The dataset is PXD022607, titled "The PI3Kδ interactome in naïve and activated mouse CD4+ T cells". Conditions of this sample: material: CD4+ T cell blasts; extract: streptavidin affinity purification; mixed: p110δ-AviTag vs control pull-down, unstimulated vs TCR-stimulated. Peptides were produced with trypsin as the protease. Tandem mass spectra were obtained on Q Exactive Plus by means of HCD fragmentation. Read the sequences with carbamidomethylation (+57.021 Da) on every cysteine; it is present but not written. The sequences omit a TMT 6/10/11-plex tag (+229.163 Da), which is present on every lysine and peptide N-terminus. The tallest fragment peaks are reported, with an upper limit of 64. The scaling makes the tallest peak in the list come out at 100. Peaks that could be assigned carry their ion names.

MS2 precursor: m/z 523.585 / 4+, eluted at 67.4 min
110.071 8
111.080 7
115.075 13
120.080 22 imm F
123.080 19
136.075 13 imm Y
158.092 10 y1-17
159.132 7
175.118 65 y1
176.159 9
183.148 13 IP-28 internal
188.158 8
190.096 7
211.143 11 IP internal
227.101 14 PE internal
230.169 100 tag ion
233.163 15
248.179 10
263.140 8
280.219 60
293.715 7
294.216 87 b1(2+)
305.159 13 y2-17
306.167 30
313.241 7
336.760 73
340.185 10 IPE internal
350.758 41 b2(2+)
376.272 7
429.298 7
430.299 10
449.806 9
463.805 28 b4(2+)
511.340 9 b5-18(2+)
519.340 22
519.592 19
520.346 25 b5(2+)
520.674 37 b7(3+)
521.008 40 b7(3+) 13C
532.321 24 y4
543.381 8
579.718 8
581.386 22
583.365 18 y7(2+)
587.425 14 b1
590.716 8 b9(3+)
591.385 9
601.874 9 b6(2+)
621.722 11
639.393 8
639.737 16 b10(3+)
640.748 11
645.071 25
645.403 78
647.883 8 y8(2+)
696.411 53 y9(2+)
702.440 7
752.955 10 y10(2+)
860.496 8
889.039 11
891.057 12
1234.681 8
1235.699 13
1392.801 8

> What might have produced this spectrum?
  KIPELYKPIFR (secure, 99%)

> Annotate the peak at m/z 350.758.
That's b2(2+) at m/z 350.758, in other words the first 2 residues (KI), charge 2+.

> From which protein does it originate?
Dedicator of cytokinesis protein 8 (Dock8, Q8C147), residues 2065 to 2075.

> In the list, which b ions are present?
b1, b2, b4, b5, b6, b7, b9 and b10.

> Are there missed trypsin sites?
Count: 1. Location: after K1.